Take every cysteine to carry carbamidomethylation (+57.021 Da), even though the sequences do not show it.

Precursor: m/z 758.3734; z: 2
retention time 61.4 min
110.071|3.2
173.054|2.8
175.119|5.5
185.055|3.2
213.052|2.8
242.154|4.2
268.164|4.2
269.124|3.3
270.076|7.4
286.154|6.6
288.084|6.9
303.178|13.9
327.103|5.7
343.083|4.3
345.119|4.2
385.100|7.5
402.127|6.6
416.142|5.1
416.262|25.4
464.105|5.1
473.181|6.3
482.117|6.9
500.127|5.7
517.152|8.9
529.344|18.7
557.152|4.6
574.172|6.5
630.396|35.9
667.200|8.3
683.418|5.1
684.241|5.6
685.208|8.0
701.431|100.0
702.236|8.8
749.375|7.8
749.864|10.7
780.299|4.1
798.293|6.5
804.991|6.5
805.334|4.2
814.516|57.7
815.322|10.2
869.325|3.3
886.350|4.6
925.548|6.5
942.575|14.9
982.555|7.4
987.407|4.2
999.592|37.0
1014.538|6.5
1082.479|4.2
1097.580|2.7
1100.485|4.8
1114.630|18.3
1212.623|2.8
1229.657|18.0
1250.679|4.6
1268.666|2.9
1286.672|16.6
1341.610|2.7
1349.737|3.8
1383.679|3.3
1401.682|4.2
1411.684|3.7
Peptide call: NN[Deamidated]GDDGQIATLLQR
Estimated probability: 98%
Mods: deamidation on N2; Elemental formula: C61H102N20O25; Error: -0.2 ppm; Explained intensity: 85%; Residues whose order the peaks leave open: none
Identified fragments:
110.071|3.2 <n/a>
173.054|2.8 <internal-N[Deamidated]G>
175.119|5.5 <y1>
185.055|3.2 <n/a>
213.052|2.8 <b2-NH3>
242.154|4.2 <n/a>
268.164|4.2 <n/a>
269.124|3.3 <n/a>
270.076|7.4 <b3-NH3>
286.154|6.6 <y2-NH3>
288.084|6.9 <internal-N[Deamidated]GD>
303.178|13.9 <y2>
327.103|5.7 <n/a>
343.083|4.3 <n/a>
345.119|4.2 <n/a>
385.100|7.5 <b4-NH3>
402.127|6.6 <b4>
416.142|5.1 <internal-DDGQ>
416.262|25.4 <y3>
464.105|5.1 <n/a>
473.181|6.3 <n/a>
482.117|6.9 <n/a>
500.127|5.7 <b5-NH3>
517.152|8.9 <b5>
529.344|18.7 <y4>
557.152|4.6 <b6-NH3>
574.172|6.5 <b6>
630.396|35.9 <y5>
667.200|8.3 <n/a>
683.418|5.1 <y6-H2O>
684.241|5.6 <n/a>
685.208|8.0 <b7-NH3>
701.431|100.0 <y6>
702.236|8.8 <b7>
749.375|7.8 <parent-H2O^2>
749.864|10.7 <parent-NH3^2>
780.299|4.1 <n/a>
798.293|6.5 <b8-NH3>
804.991|6.5 <n/a>
805.334|4.2 <n/a>
814.516|57.7 <y7>
815.322|10.2 <b8>
869.325|3.3 <b9-NH3>
886.350|4.6 <b9>
925.548|6.5 <y8-NH3>
942.575|14.9 <y8>
982.555|7.4 <y9-NH3>
987.407|4.2 <b10>
999.592|37.0 <y9>
1014.538|6.5 <n/a>
1082.479|4.2 <b11-H2O>
1097.580|2.7 <y10-NH3>
1100.485|4.8 <b11>
1114.630|18.3 <y10>
1212.623|2.8 <y11-NH3>
1229.657|18.0 <y11>
1250.679|4.6 <n/a>
1268.666|2.9 <y12-H2O>
1286.672|16.6 <y12>
1341.610|2.7 <b13>
1349.737|3.8 <n/a>
1383.679|3.3 <y13-H2O>
1401.682|4.2 <y13>
1411.684|3.7 <n/a>

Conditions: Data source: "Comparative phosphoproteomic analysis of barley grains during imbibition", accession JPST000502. The sample: organism: Hordeum vulgare; strain: Golden Promise; material: embryo; extract: phosphopeptide enrichment (HAMMOC, titania). The sample was digested using trypsin. Acquisition instrument: TripleTOF 5600.